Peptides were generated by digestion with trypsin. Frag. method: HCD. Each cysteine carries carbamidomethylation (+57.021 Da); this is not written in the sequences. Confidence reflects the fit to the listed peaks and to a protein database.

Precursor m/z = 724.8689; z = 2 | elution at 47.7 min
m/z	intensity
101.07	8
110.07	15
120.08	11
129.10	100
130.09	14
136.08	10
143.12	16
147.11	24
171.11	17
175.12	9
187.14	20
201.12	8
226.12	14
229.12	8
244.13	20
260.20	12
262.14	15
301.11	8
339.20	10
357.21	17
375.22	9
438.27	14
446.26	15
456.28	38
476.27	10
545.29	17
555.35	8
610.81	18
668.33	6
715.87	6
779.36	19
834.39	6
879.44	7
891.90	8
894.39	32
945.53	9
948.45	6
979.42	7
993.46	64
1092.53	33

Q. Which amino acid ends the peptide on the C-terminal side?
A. Lysine [K].

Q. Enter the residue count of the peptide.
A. Residue count: 13.

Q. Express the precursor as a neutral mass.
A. 1447.723 Da, the result of (m/z minus 1.00728) times 2.

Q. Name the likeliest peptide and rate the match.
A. {"LDKVVDSMDALDK": 0.99}

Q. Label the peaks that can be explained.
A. 129.10: y1-18, 993.46: y9, 456.28: b4, 1092.53: y10, 894.39: y8, 147.11: y1, 244.13: y2-18, 779.36: y7, 610.81: y11^2, 357.21: b3, 446.26: y4, 262.14: y2, 130.09: y1-17, 438.27: b4-18, 339.20: b3-18, 375.22: y3, 555.35: b5, 229.12: b2, 201.12: a2, 668.33: y12^2

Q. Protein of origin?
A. Large ribosomal subunit protein uL29m (MRPL47, Q9HD33), residues 132 to 144.